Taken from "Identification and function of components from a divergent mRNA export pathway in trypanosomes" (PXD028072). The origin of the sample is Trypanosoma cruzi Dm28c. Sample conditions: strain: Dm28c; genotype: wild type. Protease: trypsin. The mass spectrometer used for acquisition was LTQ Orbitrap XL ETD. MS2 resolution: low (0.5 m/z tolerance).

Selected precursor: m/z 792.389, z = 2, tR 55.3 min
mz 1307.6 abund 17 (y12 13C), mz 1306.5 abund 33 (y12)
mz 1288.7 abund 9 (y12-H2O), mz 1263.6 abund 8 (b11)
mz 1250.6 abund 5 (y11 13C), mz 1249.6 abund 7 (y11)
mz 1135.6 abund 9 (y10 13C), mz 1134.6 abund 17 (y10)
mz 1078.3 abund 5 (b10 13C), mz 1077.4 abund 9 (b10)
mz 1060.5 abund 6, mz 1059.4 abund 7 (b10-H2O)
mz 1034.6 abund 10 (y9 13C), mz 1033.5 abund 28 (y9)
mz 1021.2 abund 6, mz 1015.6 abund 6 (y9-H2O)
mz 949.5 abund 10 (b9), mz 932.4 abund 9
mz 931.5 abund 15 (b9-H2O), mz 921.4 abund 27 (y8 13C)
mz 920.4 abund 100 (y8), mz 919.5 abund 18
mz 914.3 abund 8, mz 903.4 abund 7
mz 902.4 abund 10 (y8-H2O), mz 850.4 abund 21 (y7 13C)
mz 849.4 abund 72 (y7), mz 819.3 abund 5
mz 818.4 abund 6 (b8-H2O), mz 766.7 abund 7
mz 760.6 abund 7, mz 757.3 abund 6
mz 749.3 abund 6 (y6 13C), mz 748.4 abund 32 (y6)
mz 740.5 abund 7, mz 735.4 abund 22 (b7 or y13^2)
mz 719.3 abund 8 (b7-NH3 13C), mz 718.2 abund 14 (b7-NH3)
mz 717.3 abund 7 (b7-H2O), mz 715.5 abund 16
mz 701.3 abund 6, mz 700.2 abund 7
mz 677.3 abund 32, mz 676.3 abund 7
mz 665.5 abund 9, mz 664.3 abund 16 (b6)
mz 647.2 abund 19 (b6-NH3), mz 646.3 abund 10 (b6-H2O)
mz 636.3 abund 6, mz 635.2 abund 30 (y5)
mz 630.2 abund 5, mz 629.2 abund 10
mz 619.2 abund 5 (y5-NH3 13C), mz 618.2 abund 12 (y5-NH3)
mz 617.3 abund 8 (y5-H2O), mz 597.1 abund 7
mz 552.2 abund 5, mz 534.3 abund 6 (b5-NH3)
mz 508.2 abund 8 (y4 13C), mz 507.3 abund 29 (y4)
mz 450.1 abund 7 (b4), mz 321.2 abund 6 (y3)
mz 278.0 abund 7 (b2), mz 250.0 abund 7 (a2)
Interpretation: NYGDTLATLQWSSK
ID confidence: confident, 99%
Mods: none
Elemental formula: C70H106N18O24
Bond coverage: 10 of 13
Species: Trypanosoma cruzi
Neutral mass: 1582.763 Da
Residues the ladder does not order: N1-Y2, S12-K14